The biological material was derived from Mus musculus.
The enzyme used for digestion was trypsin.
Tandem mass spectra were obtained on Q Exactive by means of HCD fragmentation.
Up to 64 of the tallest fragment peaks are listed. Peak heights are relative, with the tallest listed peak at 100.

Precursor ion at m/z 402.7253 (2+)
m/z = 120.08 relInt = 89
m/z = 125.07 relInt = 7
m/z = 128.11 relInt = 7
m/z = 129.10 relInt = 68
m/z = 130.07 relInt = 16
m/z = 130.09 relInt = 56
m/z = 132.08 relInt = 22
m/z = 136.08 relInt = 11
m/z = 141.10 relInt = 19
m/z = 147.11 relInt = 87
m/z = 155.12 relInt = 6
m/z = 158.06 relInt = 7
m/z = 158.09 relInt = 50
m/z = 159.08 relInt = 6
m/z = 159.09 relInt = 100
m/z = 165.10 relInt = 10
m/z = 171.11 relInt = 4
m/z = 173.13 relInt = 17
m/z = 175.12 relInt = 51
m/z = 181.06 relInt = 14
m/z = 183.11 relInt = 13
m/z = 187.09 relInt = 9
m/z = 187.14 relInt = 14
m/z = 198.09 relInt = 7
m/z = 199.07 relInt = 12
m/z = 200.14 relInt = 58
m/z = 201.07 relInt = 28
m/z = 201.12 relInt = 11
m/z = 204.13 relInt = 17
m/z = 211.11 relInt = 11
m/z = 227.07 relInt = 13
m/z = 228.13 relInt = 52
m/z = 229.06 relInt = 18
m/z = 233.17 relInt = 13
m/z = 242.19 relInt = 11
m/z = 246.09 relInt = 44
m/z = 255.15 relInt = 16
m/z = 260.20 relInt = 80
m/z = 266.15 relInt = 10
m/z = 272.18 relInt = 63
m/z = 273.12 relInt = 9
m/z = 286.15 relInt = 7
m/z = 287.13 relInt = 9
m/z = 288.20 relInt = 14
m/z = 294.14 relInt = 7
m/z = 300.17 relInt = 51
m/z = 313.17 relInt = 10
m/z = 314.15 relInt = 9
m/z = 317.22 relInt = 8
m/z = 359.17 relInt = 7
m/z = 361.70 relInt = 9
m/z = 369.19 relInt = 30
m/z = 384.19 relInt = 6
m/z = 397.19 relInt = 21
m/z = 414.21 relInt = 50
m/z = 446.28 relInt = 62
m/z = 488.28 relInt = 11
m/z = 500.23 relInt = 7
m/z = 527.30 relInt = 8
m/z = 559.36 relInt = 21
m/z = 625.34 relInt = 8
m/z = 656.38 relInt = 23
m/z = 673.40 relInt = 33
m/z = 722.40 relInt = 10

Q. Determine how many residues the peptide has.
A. 7 residues.

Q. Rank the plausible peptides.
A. MNIKNGK
Assignment confidence: 0.90

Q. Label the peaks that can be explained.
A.
- y1, 147.11
- y1-18, 129.10
- y4, 446.28
- y1-17, 130.09
- b2, 246.09
- y6, 673.40
- y6-17, 656.38
- y5, 559.36
- b2-17, 229.06
- y2, 204.13
- b3, 359.17

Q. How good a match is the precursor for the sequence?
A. Theoretical m/z = 402.7235, thus error = +4.6 ppm.

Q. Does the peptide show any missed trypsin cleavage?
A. The peptide has 1, after K4.

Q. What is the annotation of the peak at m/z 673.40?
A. The peak at m/z 673.40 is assigned to y6, which represents the last 6 residues (NIKNGK), charge 1+.